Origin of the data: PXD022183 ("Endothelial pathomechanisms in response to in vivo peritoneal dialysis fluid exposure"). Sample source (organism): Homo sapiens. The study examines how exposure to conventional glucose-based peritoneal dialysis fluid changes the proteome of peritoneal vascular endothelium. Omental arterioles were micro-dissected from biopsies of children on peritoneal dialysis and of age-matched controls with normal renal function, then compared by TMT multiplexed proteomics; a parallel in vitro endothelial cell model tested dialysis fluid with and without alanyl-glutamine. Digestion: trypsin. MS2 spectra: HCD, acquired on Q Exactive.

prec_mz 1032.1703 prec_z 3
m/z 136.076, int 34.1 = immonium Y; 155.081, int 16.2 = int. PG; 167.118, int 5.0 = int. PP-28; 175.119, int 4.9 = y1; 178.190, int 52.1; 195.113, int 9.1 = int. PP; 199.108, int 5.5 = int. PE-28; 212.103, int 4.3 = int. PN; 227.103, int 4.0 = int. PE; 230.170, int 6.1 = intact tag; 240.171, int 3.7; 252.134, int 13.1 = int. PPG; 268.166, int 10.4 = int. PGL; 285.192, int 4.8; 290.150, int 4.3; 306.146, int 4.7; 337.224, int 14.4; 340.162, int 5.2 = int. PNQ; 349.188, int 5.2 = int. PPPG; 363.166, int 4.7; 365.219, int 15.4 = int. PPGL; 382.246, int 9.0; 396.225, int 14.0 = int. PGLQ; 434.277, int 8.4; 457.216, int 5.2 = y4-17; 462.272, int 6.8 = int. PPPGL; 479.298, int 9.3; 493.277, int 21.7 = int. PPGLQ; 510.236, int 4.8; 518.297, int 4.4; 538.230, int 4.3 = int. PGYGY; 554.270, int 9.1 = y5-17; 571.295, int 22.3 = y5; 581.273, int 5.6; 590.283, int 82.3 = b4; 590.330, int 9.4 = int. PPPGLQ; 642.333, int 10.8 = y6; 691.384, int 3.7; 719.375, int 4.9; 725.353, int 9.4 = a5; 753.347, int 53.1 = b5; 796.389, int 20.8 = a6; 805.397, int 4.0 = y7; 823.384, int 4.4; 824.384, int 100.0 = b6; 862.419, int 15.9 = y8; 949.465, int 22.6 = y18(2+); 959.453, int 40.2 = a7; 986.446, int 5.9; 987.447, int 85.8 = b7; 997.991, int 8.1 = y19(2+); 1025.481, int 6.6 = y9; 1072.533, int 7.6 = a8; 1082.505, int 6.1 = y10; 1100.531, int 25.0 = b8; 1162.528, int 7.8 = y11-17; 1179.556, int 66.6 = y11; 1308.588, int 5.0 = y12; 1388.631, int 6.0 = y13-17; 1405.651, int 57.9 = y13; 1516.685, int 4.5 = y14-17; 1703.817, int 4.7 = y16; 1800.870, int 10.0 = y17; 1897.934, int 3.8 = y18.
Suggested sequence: (tmt)-GGMDYAYIPPPGLQPEPGYGYAPNQGR (99%)
Modified residues: a TMT 6/10/11-plex tag on the N-terminus
Explained intensity: 86%
From protein: Lipoma-preferred partner (LPP, Q93052)
Measured neutral mass: 3093.489 Da
Order taken from the database: G1-D4, G12-Q14, P23-G26